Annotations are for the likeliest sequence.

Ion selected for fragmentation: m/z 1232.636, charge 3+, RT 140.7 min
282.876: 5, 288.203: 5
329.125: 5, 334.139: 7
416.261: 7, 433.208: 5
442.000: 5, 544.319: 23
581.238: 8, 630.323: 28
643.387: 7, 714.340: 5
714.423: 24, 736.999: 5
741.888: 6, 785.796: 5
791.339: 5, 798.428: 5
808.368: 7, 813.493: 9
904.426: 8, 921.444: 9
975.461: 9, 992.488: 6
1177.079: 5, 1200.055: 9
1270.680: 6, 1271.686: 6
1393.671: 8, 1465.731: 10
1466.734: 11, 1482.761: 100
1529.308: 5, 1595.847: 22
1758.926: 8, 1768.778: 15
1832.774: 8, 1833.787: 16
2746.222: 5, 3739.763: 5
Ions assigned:
* 288.203 = y2
* 329.125 = b3-18
* 416.261 = y3
* 544.319 = y4
* 581.238 = b5
* 643.387 = y5
* 714.423 = y6
* 741.888 = y13^2
* 791.339 = b7-17
* 798.428 = y14^2
* 808.368 = b7
* 813.493 = y7
* 904.426 = b8-17
* 921.444 = b8
* 975.461 = b9-17
* 992.488 = b9
* 1270.680 = y11
* 1271.686 = y11 iso1
* 1465.731 = y13-17
* 1466.734 = y13-17 iso1
* 1482.761 = y13
* 1595.847 = y14
* 1758.926 = y15
Best match: MSQYANLLASQGSLSTAITYLPDNTNQVAVQQLR
Match probability: 90%
Alternatives: none
Chemical formula: C159H259N45O54S
Theoretical neutral mass: 3694.8625 Da
Intensity explained: 69%
Cleavages seen: 14 of 33
Source protein: Protein transport protein Sec31A (SEC31A, A0A671WPR0)
Location: 944-977
Taxon: Sparus aurata
Residues whose order the peaks leave open: M1-A5, N6-L7, S10-T19, P22-D23, N24-Q27, L33-R34

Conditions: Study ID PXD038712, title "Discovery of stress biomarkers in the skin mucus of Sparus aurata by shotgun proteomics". Species: Sparus aurata. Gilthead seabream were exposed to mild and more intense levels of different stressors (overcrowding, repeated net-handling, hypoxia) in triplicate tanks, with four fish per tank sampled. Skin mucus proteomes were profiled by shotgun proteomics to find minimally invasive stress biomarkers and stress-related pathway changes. Skin mucus diluted, solubilised with DTT/EDTA buffer, cleaned up with a 2D clean-up kit, SP3 preparation, trypsin/LysC digestion; nanoLC C18 (50 cm) on Q Exactive, positive DDA top-10 HCD. Recorded for this sample: material: skin mucus; treatment: hypoxia. The digest was prepared with trypsin. Spectra were acquired on Q Exactive.